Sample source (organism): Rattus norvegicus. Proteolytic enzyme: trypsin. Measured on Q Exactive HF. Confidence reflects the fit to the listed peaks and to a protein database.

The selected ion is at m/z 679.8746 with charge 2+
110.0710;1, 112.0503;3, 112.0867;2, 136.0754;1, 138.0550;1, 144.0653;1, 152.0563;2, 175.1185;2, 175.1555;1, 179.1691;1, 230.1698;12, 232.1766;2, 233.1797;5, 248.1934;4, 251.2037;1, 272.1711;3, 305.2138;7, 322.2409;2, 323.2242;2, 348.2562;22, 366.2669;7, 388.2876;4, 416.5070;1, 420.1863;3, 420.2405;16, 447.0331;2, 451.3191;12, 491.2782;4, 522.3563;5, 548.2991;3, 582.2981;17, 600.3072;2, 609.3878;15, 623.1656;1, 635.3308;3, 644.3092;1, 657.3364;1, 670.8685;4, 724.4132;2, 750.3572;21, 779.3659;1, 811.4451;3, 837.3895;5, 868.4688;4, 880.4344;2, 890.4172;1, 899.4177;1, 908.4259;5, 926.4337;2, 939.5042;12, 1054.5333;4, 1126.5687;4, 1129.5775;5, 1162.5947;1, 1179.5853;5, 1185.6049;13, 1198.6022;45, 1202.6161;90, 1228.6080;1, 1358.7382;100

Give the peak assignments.
451.3191 → y1
522.3563 → y2
609.3878 → y3
724.4132 → y4
811.4451 → y5
868.4688 → y6
939.5042 → y7
420.2405 → b1
491.2782 → b2
548.2991 → b3
635.3308 → b4
750.3572 → b5
837.3895 → b6
908.4259 → b7
890.4172 → b7-H2O
880.4344 → a7
670.8685 → precursor-H2O++
1358.7382 → precursor
305.2138 → tag ion

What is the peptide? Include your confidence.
{"(tmtpro)-DAGSDSAK(tmtpro)": "99%"}

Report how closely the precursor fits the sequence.
The expected m/z is 679.8740, making the error +0.9 ppm.

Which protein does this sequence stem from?
Protein disulfide-isomerase (P4hb, P04785), residues 165 to 172.